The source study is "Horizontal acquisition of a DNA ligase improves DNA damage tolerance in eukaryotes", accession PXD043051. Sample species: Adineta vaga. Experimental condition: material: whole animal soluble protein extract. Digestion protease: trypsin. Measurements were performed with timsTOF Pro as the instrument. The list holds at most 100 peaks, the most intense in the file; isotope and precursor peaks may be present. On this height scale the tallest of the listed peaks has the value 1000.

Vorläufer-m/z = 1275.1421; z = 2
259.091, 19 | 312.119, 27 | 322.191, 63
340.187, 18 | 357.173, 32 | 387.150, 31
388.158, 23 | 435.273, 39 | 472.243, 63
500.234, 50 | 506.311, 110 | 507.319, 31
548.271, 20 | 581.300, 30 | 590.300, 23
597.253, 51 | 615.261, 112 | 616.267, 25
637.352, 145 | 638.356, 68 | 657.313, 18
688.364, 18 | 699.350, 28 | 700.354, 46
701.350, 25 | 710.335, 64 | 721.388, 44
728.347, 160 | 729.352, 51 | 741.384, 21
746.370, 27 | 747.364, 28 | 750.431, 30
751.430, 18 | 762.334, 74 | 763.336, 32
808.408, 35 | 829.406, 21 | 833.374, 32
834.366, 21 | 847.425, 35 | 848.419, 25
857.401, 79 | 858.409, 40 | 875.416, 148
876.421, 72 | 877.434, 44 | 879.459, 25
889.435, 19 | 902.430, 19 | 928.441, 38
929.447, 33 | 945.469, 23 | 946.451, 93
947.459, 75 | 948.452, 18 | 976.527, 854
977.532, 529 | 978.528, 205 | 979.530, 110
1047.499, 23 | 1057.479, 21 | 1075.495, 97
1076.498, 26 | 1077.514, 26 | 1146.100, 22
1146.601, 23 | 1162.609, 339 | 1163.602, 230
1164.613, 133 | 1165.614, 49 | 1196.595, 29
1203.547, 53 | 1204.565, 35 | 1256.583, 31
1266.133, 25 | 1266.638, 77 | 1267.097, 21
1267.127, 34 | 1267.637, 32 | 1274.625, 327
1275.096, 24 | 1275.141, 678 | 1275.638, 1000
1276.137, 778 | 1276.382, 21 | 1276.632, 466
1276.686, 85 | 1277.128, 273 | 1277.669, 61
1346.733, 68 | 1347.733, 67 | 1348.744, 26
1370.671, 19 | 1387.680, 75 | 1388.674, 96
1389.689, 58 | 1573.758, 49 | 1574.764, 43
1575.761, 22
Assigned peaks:
* 322.191 = y_2
* 435.273 = y_3
* 506.311 = y_4
* 637.352 = y_5
* 750.431 = y_6
* 976.527 = y_8
* 1162.609 = y_9
* 1346.733 = y_11
* 1146.100 = y_20++
* 259.091 = b_2
* 387.150 = b_4
* 500.234 = b_5
* 615.261 = b_6
* 728.347 = b_7
* 875.416 = b_8
* 946.451 = b_9
* 1075.495 = b_10
* 1203.547 = b_11
* 1387.680 = b_13
* 1573.758 = b_14
* 312.119 = b_3-H2O
* 597.253 = b_6-H2O
* 710.335 = b_7-H2O
* 857.401 = b_8-H2O
* 928.441 = b_9-H2O
* 1057.479 = b_10-H2O
* 1256.583 = b_12-H2O
* 1370.671 = b_13-NH3
* 472.243 = a_5
* 700.354 = a_7
* 847.425 = a_8
* 1047.499 = a_10
* 1266.133 = precursor-H2O++
* 1266.638 = precursor-NH3++
* 1275.141 = precursor++
* 340.187 = PEI internal
* 616.267 = b_6 13C
* 638.356 = y_5 13C
* 729.352 = b_7 13C
* 751.430 = y_6 13C
* 858.409 = b_8-H2O 13C
* 876.421 = b_8 13C
* 929.447 = b_9-H2O 13C
* 947.459 = b_9 13C
* 977.532 = y_8 13C
* 978.528 = y_8 13C2
* 979.530 = y_8 13C3
* 1076.498 = b_10 13C
* 1146.601 = y_20++ 13C
* 1275.638 = precursor++ 13C
* 1276.137 = precursor++ 13C2
* 1276.632 = precursor++ 13C3
* 1347.733 = y_11 13C
* 1348.744 = y_11 13C2
* 1388.674 = b_13 13C
* 1389.689 = b_13 13C2
* 1574.764 = b_14 13C
* 1575.761 = b_14 13C2
Peptide: EEAGIDLFAEQALWPEIMAIFR
Probability: 0.99
Elemental formula: C118H177N27O34S
Theoretical neutral mass: 2548.2672 Da
Explained intensity: 78%
Backbone bonds with an ion: 16 of 21
Observed mass: 2548.270 Da
Stretches of unproven order: A3-G4, A12-L13, P15-E16, F21-R22